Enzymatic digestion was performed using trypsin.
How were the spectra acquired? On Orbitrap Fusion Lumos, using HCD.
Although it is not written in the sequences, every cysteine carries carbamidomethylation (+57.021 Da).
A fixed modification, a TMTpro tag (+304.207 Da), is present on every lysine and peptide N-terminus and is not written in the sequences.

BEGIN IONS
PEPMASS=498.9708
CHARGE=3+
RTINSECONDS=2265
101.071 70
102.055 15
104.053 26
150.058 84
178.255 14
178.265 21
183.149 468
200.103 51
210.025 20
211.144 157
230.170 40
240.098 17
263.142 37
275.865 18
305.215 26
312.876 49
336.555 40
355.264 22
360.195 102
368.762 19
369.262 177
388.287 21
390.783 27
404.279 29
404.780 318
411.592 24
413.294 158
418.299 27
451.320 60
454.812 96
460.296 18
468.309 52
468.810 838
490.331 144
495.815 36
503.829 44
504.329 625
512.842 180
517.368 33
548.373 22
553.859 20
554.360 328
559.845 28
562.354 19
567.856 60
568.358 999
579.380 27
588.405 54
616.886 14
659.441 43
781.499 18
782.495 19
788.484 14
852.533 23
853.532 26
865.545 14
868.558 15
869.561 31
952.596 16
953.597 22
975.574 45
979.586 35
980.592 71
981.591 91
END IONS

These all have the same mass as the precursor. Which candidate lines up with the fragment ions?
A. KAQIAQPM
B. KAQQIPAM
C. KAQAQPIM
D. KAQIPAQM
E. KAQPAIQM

Answer: C
Matched b and y ion counts: 4 for A, 4 for B, 9 for C, 4 for D and 4 for E.

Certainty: very high, 99%
Assigned peaks:
mz,ion
101.071,imm(Q)
104.053,imm(M)
150.058,y1
183.149,internal PI-CO
200.103,internal AQ
211.144,internal PI
263.142,y2
305.215,tag ion
360.195,y3
369.262,b1^2
404.780,b2^2
460.296,b3-NH3^2
468.810,b3^2
495.815,b4-NH3^2
504.329,b4^2
559.845,b5-NH3^2
568.358,b5^2
616.886,b6^2